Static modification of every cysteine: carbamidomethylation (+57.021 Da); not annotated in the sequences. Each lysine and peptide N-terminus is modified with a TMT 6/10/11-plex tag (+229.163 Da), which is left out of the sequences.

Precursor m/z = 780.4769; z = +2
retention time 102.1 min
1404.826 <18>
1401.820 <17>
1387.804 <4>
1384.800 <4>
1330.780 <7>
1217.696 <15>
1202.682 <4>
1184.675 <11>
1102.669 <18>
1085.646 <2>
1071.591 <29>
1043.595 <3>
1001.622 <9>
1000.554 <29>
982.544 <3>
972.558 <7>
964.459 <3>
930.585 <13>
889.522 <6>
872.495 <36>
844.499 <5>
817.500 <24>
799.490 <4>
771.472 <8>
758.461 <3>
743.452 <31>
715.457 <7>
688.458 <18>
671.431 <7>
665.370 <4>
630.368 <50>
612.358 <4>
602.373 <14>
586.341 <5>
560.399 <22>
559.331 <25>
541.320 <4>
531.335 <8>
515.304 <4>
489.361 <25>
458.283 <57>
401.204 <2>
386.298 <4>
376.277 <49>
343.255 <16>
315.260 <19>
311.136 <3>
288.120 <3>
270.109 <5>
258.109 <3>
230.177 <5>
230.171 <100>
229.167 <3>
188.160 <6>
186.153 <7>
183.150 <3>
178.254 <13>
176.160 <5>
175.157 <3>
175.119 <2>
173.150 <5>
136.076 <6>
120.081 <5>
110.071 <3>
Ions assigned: cleaved tag (230.171) | internal-EQ (258.109) | internal-DTA-H2O (270.109) | internal-DTA (288.120) | a1 (315.260) | b1 (343.255) | y1 (376.277) | internal-DTAI (401.204) | b2 (458.283) | y2 (489.361) | a3 (531.335) | b3-H2O (541.320) | b3 (559.331) | y3 (560.399) | a4 (602.373) | b4-H2O (612.358) | b4 (630.368) | y4-NH3 (671.431) | y4 (688.458) | a5 (715.457) | b5 (743.452) | precursor-H2O^2+ (771.472) | y5-H2O (799.490) | y5 (817.500) | a6 (844.499) | b6 (872.495) | y6 (930.585) | a7 (972.558) | b7-H2O (982.544) | b7 (1000.554) | y7 (1001.622) | a8 (1043.595) | b8 (1071.591) | y8-NH3 (1085.646) | y8 (1102.669) | b9 (1184.675) | y9 (1217.696)
Candidate: IDTAIEQALK
Certainty: 0.99
PTMs: only the fixed ones
Intensity explained: 82%
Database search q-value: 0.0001
Protein: Putative cell wall binding repeat 2-containing protein (Dhaf_4506, B8FWK9)
Organism: Desulfitobacterium hafniense

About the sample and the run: Organism(s): Desulfitobacterium hafniense DCB-2. The sample: strain: DCB-2; material: cells; extract: OFF-Gel peptide fraction; fraction: 01. Protein digestion was performed with trypsin. Mass spectrometer: Orbitrap Fusion Lumos. Fragmentation method: HCD.